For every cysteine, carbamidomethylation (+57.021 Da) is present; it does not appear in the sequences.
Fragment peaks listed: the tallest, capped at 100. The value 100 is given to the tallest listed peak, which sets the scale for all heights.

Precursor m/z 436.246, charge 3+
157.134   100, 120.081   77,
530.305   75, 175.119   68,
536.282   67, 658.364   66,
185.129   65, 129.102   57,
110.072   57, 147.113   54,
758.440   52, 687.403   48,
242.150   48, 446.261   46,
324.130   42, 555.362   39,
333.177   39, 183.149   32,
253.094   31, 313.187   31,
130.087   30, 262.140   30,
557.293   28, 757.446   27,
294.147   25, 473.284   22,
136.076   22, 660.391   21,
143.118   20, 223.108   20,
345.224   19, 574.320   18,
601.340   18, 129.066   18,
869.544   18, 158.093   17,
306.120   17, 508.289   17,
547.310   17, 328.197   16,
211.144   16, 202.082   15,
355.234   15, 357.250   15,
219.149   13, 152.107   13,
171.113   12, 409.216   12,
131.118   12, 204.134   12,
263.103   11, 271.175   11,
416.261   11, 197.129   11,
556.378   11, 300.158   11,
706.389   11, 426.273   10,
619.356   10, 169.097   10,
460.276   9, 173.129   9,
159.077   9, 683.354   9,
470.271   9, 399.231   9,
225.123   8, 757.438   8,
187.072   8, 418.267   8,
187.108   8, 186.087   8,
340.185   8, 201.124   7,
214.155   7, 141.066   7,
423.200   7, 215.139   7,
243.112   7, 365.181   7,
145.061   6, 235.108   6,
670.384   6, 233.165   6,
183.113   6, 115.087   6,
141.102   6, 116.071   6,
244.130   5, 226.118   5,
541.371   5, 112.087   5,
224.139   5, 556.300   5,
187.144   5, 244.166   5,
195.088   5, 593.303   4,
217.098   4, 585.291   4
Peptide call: HDALVIGAGGAGLR (0.99)
Modifications: none; Chemical formula: C56H95N19O17; Calculated monoisotopic mass: 1305.7153 Da; Share of listed intensity explained: 32%; Bond coverage: 10 of 13; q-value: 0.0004; Residues whose order the peaks leave open: H1-D2, L4-V5, G12-L13
Marked peaks:
175.119,y1
345.224,y3
416.261,y4
473.284,y5
530.305,y6
601.340,y7
658.364,y8
253.094,b2
324.130,b3
536.282,b5
706.389,b7
158.093,y1-17
271.175,y2-17
328.197,y3-17
399.231,y4-17
306.120,b3-18
508.289,a5
186.087,int GAG
242.150,int IGA
300.158,int DAL
110.072,immonium H
112.087,immonium R-17

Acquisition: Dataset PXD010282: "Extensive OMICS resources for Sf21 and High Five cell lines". Organisms in this study: Spodoptera frugiperda and Trichoplusia ni. The sample: strain: Sf21; material: cells; extract: tryptic peptides, high pH reversed-phase prefractionated; method: MaxQuant Andromeda peak list, HCD FTMS. Protein digestion was performed with trypsin. Fragment m/z values are singly charged equivalents where a charge could be assigned, and as recorded otherwise.